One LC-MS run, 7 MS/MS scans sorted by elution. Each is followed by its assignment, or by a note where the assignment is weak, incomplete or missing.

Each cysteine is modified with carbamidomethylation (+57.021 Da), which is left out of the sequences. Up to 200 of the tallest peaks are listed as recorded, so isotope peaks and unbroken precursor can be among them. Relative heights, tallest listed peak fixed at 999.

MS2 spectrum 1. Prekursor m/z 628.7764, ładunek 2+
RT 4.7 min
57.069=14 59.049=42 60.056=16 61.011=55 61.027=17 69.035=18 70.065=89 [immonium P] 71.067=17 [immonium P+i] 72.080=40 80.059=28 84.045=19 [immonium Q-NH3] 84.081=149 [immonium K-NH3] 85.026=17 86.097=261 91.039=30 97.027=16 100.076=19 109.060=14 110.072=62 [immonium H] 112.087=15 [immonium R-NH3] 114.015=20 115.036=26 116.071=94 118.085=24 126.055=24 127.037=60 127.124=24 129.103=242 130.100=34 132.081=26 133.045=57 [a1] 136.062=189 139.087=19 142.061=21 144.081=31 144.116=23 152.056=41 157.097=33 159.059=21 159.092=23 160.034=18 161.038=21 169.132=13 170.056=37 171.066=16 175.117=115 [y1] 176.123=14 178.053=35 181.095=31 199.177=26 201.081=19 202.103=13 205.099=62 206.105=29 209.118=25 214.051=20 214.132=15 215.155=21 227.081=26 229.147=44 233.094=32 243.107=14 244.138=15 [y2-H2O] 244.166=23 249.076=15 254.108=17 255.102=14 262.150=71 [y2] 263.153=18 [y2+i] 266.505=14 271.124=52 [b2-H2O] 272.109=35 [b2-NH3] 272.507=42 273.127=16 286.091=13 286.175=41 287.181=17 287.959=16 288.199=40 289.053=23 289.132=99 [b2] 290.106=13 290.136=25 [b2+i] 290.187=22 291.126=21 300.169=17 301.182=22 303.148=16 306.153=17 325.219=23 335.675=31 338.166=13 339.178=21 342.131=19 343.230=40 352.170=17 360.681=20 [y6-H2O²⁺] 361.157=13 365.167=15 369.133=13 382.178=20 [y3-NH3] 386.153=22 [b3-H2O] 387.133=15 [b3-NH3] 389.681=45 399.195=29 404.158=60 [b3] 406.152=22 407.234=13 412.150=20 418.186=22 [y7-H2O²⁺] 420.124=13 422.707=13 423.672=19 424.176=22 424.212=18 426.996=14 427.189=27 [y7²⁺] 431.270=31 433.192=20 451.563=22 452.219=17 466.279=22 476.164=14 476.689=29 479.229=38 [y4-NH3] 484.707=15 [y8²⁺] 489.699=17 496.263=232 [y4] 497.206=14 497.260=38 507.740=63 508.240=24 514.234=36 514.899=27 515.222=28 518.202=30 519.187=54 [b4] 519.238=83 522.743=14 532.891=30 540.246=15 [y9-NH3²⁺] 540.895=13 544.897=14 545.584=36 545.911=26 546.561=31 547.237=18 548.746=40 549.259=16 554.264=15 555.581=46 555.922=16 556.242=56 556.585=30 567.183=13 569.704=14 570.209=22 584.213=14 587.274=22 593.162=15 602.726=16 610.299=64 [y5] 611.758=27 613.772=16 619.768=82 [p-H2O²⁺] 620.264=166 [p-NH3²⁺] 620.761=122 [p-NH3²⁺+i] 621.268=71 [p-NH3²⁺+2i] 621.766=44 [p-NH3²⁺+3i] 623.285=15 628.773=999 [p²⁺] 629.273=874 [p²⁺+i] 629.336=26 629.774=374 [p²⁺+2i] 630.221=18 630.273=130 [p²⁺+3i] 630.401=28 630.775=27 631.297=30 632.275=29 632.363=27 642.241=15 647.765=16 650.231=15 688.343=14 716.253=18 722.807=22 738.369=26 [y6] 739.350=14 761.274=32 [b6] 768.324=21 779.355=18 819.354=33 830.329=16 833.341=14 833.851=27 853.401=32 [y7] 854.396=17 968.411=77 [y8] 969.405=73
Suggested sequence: CKDDQNPHSR
ID confidence: firm, 99%
Mods: only the fixed ones
Termini: one end was not made by the enzyme
Residues the ladder does not order: C1-K2, P7-H8

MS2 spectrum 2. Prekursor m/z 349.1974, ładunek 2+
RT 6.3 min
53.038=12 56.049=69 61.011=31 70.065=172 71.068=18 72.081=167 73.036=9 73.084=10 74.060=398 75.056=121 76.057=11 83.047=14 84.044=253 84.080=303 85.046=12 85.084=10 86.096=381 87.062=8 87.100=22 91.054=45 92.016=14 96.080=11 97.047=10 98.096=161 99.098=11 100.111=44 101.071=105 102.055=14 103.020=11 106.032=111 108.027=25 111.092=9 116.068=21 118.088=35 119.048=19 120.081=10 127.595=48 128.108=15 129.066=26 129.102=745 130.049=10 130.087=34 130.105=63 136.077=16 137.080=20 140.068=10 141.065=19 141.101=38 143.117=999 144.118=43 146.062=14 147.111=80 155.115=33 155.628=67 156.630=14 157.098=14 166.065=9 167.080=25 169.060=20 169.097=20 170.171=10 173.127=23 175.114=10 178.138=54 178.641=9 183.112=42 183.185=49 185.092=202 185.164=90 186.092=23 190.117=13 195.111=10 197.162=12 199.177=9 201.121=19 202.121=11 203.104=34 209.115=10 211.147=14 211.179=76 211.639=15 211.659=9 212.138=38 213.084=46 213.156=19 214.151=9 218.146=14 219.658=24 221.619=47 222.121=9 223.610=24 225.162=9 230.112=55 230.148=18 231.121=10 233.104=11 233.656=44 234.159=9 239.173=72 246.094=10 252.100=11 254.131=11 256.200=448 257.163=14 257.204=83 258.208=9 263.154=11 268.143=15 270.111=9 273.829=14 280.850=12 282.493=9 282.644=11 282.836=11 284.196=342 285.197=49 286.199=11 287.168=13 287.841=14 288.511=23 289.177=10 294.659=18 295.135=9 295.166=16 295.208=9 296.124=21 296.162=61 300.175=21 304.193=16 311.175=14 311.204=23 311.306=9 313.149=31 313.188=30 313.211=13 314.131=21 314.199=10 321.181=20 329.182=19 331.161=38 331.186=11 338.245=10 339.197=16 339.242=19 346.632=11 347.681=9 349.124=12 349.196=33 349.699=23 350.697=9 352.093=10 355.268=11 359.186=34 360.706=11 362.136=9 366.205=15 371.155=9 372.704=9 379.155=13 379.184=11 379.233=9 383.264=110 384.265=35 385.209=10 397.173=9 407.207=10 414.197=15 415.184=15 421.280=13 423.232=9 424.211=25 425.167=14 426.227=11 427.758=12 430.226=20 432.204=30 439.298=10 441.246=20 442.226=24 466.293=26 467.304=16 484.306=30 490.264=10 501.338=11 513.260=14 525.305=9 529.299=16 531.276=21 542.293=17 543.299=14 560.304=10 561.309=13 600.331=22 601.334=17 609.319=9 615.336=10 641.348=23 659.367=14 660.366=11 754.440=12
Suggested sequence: unassigned

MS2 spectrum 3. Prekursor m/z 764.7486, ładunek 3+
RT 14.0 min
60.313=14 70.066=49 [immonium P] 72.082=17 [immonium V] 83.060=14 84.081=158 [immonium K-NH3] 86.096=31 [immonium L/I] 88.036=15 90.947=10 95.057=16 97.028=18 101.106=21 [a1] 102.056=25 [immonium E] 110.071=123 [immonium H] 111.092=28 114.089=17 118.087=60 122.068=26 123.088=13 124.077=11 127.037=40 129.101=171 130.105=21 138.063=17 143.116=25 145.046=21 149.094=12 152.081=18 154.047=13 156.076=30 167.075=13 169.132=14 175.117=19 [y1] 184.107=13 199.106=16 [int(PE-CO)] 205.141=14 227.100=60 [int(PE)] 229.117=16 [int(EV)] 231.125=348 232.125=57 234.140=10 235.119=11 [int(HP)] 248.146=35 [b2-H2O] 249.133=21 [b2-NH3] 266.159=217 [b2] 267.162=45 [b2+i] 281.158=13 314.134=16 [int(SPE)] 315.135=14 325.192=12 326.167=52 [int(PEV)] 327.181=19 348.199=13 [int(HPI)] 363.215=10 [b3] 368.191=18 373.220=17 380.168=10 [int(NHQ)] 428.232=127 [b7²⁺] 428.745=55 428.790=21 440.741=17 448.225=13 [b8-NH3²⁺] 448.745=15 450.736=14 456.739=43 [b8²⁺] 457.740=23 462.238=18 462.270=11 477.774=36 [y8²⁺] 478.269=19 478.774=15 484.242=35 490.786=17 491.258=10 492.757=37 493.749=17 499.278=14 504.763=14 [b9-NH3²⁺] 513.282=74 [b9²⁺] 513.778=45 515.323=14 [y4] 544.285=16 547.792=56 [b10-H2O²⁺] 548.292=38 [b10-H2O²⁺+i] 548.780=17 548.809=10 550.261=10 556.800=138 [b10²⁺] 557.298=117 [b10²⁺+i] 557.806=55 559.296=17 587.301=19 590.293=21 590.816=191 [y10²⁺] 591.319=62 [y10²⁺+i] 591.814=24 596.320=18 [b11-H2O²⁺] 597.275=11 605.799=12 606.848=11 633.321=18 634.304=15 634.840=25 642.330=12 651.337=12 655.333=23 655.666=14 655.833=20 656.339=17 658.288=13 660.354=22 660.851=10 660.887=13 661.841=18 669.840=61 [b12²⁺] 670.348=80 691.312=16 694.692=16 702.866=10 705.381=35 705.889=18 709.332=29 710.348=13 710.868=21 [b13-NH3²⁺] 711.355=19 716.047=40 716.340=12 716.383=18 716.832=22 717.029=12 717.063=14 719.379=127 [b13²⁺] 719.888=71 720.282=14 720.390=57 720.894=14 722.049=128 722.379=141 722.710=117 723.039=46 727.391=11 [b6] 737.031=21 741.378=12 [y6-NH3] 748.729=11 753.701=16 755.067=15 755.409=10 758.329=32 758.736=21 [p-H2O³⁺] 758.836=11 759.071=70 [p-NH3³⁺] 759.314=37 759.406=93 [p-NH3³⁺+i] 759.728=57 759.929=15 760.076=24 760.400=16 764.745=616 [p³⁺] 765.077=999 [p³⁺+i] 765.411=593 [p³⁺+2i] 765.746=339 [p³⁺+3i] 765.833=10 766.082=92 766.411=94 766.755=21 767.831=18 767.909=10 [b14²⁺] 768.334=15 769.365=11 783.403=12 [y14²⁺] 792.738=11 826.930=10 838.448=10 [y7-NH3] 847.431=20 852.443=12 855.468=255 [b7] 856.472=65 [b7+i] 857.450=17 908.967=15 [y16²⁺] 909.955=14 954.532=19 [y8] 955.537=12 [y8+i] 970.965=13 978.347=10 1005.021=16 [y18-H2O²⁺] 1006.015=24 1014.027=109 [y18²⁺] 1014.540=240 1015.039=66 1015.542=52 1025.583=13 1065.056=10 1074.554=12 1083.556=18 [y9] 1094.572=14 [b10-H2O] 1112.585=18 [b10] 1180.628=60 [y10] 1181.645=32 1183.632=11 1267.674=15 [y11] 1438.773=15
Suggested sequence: KHPINHQGLSPEVPNENLLR
ID confidence: good, 90%
Mods: none
Termini: one end was not made by the enzyme
Residues the ladder does not order: K1-H2, N5-H6, N15-E16, N17-L19

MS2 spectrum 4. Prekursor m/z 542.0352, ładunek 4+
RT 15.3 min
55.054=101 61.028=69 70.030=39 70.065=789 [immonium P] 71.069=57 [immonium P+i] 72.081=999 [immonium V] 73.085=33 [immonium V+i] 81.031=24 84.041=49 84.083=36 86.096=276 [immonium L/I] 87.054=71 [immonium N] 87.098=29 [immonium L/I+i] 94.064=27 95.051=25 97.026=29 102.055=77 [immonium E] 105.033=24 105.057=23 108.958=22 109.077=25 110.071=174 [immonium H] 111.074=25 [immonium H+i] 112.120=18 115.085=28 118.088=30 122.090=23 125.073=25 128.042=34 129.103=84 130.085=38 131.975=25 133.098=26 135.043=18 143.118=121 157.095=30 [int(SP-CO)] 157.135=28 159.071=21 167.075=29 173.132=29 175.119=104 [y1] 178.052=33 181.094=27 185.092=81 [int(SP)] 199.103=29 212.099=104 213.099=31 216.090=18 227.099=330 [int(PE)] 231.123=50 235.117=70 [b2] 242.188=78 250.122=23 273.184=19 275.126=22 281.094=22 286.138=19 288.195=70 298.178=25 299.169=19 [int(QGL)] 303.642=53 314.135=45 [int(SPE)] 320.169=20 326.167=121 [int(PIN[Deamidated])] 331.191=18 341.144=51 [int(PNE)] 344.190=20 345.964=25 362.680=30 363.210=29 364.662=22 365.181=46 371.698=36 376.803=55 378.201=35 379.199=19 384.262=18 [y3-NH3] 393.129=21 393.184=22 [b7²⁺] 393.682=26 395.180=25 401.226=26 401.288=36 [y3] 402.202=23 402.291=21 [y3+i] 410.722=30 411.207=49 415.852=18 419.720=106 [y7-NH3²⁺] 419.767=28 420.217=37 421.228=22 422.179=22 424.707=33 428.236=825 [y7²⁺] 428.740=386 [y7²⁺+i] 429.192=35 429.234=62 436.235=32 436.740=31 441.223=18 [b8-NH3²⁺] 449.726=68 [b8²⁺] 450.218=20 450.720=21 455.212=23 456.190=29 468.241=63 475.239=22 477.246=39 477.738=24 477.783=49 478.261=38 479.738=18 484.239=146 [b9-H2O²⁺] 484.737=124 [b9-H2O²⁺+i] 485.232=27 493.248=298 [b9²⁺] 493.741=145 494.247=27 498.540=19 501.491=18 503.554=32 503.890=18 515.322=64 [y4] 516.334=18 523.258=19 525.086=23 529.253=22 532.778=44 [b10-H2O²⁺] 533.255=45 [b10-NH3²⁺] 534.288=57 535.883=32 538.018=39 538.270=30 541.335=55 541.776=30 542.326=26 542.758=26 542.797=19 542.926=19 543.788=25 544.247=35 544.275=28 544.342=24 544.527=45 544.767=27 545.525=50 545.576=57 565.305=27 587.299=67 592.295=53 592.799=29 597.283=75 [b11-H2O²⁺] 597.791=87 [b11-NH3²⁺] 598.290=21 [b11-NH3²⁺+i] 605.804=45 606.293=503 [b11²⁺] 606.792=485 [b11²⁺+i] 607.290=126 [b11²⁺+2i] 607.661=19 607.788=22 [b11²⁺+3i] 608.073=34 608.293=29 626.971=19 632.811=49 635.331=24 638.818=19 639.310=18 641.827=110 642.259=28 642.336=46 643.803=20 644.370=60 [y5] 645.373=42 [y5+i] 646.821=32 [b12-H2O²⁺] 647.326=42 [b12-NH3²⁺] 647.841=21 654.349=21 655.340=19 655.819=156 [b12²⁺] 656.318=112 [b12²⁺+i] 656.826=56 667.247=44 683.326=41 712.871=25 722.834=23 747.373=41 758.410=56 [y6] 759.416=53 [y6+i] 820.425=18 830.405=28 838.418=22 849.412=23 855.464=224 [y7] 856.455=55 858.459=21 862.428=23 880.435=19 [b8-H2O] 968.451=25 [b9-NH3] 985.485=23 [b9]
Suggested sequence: HPIN[Deamidated]HQGLSPEVPNENLLR
ID confidence: fair, 70%
Competing matches: HPINHQ[Deamidated]GLSPEVPNENLLR [speculative, 25%]

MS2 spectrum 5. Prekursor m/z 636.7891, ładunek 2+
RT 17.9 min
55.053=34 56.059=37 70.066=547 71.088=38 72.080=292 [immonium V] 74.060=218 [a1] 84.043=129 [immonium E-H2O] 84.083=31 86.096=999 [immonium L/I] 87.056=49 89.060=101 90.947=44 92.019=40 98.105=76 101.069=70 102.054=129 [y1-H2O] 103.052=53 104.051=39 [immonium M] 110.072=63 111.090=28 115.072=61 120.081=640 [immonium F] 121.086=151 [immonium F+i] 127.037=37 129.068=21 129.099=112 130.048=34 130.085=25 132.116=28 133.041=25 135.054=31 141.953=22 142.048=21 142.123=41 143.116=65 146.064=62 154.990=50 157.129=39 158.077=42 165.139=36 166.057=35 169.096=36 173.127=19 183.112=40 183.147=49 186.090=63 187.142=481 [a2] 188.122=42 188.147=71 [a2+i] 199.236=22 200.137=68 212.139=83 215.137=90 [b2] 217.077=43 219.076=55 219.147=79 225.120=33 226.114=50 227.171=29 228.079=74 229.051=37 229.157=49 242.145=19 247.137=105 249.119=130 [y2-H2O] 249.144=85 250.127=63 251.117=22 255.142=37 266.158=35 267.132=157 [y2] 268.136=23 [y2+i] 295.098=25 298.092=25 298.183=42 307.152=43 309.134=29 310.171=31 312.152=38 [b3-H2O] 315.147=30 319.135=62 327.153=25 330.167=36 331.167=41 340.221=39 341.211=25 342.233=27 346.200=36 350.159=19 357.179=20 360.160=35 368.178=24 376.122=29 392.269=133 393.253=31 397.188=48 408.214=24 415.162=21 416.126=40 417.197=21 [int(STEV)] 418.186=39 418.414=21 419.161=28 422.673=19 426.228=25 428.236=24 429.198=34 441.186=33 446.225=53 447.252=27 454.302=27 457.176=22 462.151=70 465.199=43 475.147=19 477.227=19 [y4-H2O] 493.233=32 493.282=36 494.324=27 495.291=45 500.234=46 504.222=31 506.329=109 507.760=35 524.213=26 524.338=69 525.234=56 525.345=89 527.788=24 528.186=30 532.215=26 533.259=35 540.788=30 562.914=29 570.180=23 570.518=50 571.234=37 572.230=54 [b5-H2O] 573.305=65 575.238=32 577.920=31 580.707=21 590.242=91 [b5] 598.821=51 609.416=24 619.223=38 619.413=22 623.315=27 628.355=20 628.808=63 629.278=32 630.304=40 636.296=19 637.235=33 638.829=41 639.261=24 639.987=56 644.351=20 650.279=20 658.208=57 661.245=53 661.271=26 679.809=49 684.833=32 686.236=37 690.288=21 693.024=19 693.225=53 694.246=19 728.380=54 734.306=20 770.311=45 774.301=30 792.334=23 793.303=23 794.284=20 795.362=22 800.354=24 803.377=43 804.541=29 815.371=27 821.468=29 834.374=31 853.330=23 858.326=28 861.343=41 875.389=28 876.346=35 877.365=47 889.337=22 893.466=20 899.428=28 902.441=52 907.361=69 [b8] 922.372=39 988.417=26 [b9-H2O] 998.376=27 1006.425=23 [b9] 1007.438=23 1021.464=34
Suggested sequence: TIDMESTEVFT
ID confidence: fair, 70%
Competing matches: something else [speculative, 30%]

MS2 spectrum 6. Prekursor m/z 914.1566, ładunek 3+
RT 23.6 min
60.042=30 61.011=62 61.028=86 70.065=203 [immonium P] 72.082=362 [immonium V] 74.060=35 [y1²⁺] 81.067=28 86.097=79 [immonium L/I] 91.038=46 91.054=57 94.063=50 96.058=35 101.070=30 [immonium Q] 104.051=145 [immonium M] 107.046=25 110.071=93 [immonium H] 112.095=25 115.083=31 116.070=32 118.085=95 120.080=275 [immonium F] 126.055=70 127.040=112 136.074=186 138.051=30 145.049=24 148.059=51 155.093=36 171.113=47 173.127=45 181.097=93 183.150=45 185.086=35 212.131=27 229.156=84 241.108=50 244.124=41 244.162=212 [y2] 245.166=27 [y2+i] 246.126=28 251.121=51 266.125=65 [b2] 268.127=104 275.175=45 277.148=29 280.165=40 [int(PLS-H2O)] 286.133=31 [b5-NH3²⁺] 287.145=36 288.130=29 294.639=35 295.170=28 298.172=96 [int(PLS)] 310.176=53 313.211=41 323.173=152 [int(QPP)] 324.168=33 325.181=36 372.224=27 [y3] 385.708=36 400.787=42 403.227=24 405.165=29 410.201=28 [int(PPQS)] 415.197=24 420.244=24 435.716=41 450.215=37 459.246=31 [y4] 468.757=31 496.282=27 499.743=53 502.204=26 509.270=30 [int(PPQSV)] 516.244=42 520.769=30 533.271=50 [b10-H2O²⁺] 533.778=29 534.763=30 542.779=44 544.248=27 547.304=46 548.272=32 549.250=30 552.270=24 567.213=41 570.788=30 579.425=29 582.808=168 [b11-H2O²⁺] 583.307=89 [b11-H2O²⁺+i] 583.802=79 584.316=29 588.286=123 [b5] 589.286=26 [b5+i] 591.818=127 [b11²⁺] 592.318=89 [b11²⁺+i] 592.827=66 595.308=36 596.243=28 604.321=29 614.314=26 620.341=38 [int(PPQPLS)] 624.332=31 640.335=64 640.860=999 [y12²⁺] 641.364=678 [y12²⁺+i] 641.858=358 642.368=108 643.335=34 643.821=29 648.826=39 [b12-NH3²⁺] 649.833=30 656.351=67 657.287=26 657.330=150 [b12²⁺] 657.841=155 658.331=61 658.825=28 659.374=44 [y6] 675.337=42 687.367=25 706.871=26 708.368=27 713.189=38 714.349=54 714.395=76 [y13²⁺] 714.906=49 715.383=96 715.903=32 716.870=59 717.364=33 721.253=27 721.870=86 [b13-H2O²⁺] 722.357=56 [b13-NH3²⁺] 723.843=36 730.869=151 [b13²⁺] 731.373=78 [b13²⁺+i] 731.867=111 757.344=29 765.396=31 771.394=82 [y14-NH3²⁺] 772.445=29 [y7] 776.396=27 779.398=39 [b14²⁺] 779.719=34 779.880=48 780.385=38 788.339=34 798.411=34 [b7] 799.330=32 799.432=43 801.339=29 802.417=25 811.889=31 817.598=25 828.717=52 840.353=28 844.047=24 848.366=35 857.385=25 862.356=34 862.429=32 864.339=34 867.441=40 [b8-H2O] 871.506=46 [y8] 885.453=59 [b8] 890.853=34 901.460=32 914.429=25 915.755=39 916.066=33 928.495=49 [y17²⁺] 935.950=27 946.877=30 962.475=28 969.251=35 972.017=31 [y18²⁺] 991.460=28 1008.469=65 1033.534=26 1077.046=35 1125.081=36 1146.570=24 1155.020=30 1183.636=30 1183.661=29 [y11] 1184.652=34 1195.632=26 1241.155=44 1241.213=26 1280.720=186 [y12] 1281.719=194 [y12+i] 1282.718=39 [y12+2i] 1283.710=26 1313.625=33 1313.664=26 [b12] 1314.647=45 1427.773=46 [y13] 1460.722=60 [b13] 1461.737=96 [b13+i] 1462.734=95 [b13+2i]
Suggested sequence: HQPPQPLSPTVMFPPQSVLSLSQPK
ID confidence: good, 90%
Mods: none
Termini: one end was not made by the enzyme
Residues the ladder does not order: H1-Q2, P3-Q5, P6-L7, P9-V11, P15-S17, S20-L21

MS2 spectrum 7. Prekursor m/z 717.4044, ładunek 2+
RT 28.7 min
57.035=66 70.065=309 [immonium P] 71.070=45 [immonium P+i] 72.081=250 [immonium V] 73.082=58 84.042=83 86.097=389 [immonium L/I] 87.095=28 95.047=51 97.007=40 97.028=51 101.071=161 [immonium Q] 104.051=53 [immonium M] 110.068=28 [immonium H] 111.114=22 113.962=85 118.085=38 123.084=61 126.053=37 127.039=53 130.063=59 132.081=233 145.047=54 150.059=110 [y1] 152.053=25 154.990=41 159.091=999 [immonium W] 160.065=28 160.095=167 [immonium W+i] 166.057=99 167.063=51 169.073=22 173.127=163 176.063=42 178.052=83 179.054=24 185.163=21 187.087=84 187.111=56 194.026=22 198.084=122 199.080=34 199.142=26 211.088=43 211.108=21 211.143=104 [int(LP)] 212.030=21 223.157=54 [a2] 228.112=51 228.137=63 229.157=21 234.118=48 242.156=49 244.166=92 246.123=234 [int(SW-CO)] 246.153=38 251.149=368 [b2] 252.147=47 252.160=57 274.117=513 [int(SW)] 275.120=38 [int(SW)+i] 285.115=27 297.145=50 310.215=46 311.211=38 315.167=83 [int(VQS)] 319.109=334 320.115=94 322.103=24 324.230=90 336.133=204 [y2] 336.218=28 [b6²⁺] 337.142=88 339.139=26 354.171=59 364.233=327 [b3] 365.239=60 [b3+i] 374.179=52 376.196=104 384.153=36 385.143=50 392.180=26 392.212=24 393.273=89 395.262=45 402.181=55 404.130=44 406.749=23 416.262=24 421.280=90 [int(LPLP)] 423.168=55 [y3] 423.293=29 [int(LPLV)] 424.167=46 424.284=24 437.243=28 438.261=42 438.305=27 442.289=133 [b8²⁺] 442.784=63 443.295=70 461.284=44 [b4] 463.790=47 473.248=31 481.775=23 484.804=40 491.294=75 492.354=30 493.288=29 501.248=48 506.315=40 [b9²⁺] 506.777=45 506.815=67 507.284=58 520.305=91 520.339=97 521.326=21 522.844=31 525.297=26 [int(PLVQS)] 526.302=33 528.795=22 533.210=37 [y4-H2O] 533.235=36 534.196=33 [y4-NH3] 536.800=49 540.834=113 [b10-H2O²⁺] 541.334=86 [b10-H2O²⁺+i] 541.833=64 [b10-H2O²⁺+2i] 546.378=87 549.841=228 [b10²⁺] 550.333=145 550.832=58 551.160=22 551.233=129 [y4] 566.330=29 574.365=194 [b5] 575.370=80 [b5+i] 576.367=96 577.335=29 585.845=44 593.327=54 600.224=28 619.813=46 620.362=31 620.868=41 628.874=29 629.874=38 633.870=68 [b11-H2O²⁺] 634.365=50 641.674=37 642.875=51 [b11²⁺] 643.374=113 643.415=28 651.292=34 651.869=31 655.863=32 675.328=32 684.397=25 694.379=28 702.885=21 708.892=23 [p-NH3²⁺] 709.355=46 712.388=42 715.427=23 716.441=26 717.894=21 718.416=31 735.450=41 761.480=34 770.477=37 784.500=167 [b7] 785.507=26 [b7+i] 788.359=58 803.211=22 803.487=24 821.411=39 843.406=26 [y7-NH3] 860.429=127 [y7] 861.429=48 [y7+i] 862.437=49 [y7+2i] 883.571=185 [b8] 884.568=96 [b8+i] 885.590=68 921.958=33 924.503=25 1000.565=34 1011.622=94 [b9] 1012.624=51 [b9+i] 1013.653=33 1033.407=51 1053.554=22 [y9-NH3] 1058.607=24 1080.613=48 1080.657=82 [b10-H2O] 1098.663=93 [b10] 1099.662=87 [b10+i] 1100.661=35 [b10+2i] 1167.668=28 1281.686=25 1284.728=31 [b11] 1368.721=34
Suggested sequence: LHLPLPLVQSWM
ID confidence: firm, 99%
Mods: none
Termini: one end was not made by the enzyme
Residues the ladder does not order: L1-H2

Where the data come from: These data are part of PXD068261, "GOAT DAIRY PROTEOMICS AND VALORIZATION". The sample analysed here came from Capra hircus. Sample details: strain: Murciano-Granadina; material: mature milk whey; time: full lactation; method: reversed-phase LC-MS/MS, positive mode, Q-TOF. Enzyme: trypsin.